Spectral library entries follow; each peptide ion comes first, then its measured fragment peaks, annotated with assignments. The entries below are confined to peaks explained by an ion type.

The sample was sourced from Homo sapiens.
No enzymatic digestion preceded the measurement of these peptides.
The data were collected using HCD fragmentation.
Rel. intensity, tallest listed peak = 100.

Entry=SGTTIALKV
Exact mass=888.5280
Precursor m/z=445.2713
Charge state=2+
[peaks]
117.065 | 19 a2 / 118.086 | 20 y1 / 145.061 | 37 b2 / 228.097 | 12 b3-18 /
229.154 | 10 y2-17 / 246.109 | 23 b3 / 246.182 | 100 y2 / 286.177 | 33 int. TIA /
313.223 | 10 int. ALK / 329.146 | 34 b4-18 / 359.264 | 27 y3 / 387.224 | 13 int. TTIA /
392.750 | 16 y8-18^2 / 430.304 | 68 y4 / 513.267 | 26 b6-18 / 543.387 | 47 y5 /
626.351 | 8 b7-18 / 644.438 | 34 y6 / 745.484 | 14 y7 / 802.506 | 8 y8
Confidence: 99%

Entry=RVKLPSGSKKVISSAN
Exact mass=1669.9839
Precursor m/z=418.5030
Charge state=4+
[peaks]
133.061 | 100 y1 / 204.097 | 14 y2 / 240.177 | 13 b4-18^2 / 249.183 | 23 b4^2 /
297.710 | 15 b5^2 / 384.271 | 33 b3 / 460.965 | 15 b13^3 / 469.362 | 23 a4 /
479.346 | 12 b4-18 / 489.975 | 32 b14^3 / 497.356 | 40 b4 / 590.889 | 12 b11^2 /
591.389 | 17 b11^2 13C / 638.418 | 12 b12-18^2 / 647.424 | 13 b12^2 / 825.503 | 15 b8
Confidence: 99%

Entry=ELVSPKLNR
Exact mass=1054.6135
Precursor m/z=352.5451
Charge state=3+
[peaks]
112.087 | 4 imm R-17 / 157.097 | 16 int. SP-28 / 159.113 | 18 int. VS-28 / 175.119 | 18 y1 /
185.093 | 8 int. SP / 187.109 | 10 int. VS / 215.139 | 19 a2 / 225.123 | 4 b2-18 /
226.155 | 22 int. PK / 257.162 | 12 y4-17^2 / 265.674 | 15 y4^2 / 272.135 | 4 y2-17 /
289.163 | 13 y2 / 305.688 | 6 y5-17^2 / 313.187 | 3 int. SPK / 314.201 | 100 y5^2 /
348.710 | 5 y6-18^2 / 357.717 | 58 y6^2 / 385.218 | 3 y3-17 / 398.245 | 4 y7-18^2 /
402.246 | 66 y3 / 407.251 | 7 y7^2 / 513.315 | 6 y4-17 / 530.341 | 70 y4 /
610.364 | 4 y5-17 / 627.393 | 41 y5 / 714.425 | 12 y6
Confidence: 99%